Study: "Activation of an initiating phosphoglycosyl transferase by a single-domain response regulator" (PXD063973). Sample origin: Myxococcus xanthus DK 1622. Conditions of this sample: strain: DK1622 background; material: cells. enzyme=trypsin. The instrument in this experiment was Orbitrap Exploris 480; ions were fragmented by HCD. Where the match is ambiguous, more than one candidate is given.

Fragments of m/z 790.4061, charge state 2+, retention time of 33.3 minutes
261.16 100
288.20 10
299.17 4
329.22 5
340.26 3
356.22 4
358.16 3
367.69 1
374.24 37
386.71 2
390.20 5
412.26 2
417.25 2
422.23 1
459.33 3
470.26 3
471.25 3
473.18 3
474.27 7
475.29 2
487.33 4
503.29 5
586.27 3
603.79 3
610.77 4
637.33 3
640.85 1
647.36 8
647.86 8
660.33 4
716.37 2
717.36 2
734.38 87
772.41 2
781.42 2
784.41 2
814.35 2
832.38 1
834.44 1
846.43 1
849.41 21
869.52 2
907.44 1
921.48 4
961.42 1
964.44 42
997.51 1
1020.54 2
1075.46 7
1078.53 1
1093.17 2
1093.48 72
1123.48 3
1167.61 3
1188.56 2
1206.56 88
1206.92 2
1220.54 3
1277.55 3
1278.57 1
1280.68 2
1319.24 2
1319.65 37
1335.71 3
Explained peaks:
mz,ion
261.16,b2
288.20,y2
340.26,internal-LIL
356.22,internal-ILE
358.16,internal-LED
367.69,y6^2
374.24,b3
417.25,y3
459.33,a4
471.25,internal-ILED
473.18,internal-LEDD
474.27,y4
487.33,b4
603.79,y10^2
637.33,y5
660.33,y11^2
716.37,y6-18
717.36,y6-17
734.38,y6
832.38,y7-17
846.43,b7
849.41,y7
964.44,y8
1075.46,y9-18
1093.48,y9
1188.56,y10-18
1206.56,y10
1319.65,y11
Likeliest peptide: FLILEDDPYGELR (confidence 99%)
Modified residues: none; Backbone bonds with an ion: 10 of 12